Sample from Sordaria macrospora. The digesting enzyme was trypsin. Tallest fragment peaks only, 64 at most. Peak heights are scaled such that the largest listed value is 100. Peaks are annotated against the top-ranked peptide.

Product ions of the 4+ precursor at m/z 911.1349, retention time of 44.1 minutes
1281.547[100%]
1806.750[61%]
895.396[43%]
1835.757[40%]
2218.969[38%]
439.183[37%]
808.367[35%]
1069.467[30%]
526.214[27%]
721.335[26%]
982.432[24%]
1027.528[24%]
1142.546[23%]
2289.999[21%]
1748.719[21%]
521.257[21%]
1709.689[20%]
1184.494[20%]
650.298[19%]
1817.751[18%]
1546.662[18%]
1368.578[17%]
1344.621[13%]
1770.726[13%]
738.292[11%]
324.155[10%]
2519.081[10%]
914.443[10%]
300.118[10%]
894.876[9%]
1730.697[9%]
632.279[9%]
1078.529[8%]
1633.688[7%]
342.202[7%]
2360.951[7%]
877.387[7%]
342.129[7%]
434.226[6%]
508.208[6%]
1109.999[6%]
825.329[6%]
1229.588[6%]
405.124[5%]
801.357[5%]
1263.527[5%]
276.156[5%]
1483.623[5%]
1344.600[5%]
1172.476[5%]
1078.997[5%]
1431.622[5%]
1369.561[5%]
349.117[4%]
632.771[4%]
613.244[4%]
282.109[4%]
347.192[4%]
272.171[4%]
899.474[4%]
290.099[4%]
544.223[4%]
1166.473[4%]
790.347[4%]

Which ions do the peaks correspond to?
[(276.156, "y2 +EK"), (347.192, "y3 +A"), (434.226, "y4 +S"), (521.257, "y5 +S"), (650.298, "y6 +E"), (721.335, "y7 +A"), (808.367, "y8 +S"), (895.396, "y9 +S"), (982.432, "y10 +S"), (1069.467, "y11 +S"), (1184.494, "y12 +D"), (1281.547, "y13 +P"), (1368.578, "y14 +S"), (1483.623, "y15 +D"), (1709.689, "y17 +PE"), (1806.750, "y18 +P"), (1166.473, "y34³⁺"), (349.117, "b4"), (801.357, "b8"), (914.443, "b9 +L"), (1027.528, "b10 +L"), (1142.546, "b11 +D"), (1229.588, "b12 +S"), (1344.600, "b13 +D"), (1431.622, "b14 +S"), (1546.662, "b15 +D"), (1633.688, "b16 +S"), (1748.719, "b17 +D"), (1835.757, "b18 +S"), (2360.951, "b23"), (632.279, "y6-H2O"), (790.347, "y8-H2O"), (877.387, "y9-H2O"), (1263.527, "y13-H2O"), (632.771, "y13-NH3²⁺"), (894.876, "y18-H2O²⁺"), (1730.697, "b17-H2O"), (1817.751, "b18-H2O"), (282.109, "DSP-H2O internal"), (290.099, "SDS internal"), (300.118, "DSP internal"), (324.155, "PPE internal"), (342.129, "PED internal"), (342.202, "LLD internal"), (405.124, "DSDS internal"), (439.183, "PPED internal"), (526.214, "PPEDS internal")]

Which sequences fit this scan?
SGGM(+15.99)TTLHLLDSDSDSDSPPEDSPDSSSSAESSAEK
ID confidence: 99%

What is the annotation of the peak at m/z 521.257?
m/z 521.257 is identified as y5, representing the last 5 residues (SSAEK), charge 1+.

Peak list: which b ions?
b4, b8, b9, b10, b11, b12, b13, b14, b15, b16, b17, b18 and b23.